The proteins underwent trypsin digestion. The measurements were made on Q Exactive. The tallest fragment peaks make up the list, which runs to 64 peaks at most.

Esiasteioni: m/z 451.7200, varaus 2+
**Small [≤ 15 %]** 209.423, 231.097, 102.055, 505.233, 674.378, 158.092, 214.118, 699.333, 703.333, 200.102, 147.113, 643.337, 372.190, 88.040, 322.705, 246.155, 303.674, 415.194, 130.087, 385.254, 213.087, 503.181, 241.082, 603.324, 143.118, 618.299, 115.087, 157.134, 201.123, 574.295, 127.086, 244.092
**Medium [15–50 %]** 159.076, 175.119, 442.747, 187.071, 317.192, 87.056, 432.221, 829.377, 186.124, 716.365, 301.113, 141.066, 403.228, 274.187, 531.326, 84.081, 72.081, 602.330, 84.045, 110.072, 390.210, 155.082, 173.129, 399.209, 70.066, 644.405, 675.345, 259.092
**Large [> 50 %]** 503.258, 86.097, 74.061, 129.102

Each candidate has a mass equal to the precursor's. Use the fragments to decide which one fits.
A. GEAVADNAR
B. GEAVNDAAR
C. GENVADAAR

C. Match counts for b and y ions: 4 for A, 6 for B and 9 for C.

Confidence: 99%
Peak annotations: 503.26 y5 | 159.08 a2 | 175.12 y1 | 187.07 b2 | 317.19 y3 | 87.06 imm(N) | 432.22 y4 | 716.37 y7 | 301.11 b3 | 72.08 imm(V) | 602.33 y6 | 84.05 imm(E-H2O) | 102.06 imm(E) | 158.09 y1-NH3 | 699.33 y7-NH3 | 88.04 imm(D) | 246.16 y2 | 415.19 y4-NH3